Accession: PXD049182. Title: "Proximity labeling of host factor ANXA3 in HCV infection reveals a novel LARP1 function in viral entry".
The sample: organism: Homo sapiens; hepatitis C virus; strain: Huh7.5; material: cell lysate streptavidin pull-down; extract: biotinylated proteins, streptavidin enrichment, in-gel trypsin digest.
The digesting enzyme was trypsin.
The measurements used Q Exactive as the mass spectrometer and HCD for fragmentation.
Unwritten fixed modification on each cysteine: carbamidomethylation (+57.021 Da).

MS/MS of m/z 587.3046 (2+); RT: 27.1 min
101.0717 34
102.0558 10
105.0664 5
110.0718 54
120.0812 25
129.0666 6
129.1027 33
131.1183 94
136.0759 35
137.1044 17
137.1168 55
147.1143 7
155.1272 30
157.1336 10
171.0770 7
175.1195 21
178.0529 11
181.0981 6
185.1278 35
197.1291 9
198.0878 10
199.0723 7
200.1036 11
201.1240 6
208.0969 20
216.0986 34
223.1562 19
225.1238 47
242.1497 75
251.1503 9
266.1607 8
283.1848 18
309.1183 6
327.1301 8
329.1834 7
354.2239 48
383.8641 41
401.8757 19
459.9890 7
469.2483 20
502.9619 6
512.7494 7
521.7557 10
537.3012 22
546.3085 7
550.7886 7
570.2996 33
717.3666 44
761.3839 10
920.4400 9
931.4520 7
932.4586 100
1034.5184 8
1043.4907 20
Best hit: IQSQFTDAQK[Label:13C(6)15N(2)] [firm]
Calculated monoisotopic mass: 1172.5917 Da | Mass error: +2.5 ppm | Intensity explained: 52% | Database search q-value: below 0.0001 | Protein: Desmoplakin (DSP, P15924) | Measured neutral mass: 1172.595 Da | Stretches of unproven order: I1-Q2
Assignments:
- 101.0717: Imm-Q
- 120.0812: Imm-F
- 137.1168: y1-H2O
- 155.1272: y1
- 198.0878: internal QS-H2O
- 200.1036: internal AQ
- 216.0986: internal QS
- 225.1238: b2-NH3
- 242.1497: b2
- 266.1607: y2-NH3
- 283.1848: y2
- 329.1834: b3
- 354.2239: y3
- 469.2483: y4
- 521.7557: y9-H2O++
- 570.2996: y5
- 717.3666: y6
- 932.4586: y8
- 1043.4907: y9-NH3